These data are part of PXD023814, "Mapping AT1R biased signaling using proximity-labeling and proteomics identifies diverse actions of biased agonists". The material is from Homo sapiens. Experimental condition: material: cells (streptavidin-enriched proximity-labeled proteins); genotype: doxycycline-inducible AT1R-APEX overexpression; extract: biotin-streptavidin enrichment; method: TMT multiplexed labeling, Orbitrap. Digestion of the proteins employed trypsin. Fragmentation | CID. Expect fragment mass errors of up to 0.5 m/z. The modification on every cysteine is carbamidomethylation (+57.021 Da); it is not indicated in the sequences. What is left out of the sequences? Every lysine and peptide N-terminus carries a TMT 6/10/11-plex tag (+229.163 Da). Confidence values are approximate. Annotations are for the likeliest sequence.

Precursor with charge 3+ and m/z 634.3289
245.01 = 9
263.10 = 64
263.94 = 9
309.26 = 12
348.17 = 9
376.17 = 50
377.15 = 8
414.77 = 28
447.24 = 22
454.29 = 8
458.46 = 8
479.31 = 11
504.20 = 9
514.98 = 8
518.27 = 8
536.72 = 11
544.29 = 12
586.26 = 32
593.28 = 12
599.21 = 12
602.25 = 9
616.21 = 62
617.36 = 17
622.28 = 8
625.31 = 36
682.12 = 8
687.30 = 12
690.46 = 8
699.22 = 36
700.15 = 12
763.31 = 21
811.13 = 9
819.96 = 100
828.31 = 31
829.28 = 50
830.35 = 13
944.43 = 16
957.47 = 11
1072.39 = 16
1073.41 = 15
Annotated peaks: y2 at 263.10, y3 at 376.17, y4 at 504.20, y7 at 829.28, y8 at 944.43, b3 at 586.26, b5 at 828.31, b5^2+ at 414.77, b6 at 957.47, b6^2+ at 479.31, b7 at 1072.39, b7^2+ at 536.72, b11^2+ at 763.31, b12^2+ at 819.96, y2-H2O at 245.01, y5-H2O at 599.21, b4-NH3 at 682.12, b10-H2O^2+ at 690.46, b10^2+ or b4 at 699.22, y3 M+1 at 377.15, y7 M+1 at 830.35
Sequence: EVQLEEDPDLQLPF, firm
Modifications: only the fixed ones
Elemental formula: C83[13C]4H134N17[15N]O29
Theoretical neutral mass: 1899.9669 Da
Share of listed intensity explained: 65%
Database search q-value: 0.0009
Taxon: Homo sapiens
Specificity: one end was not made by the enzyme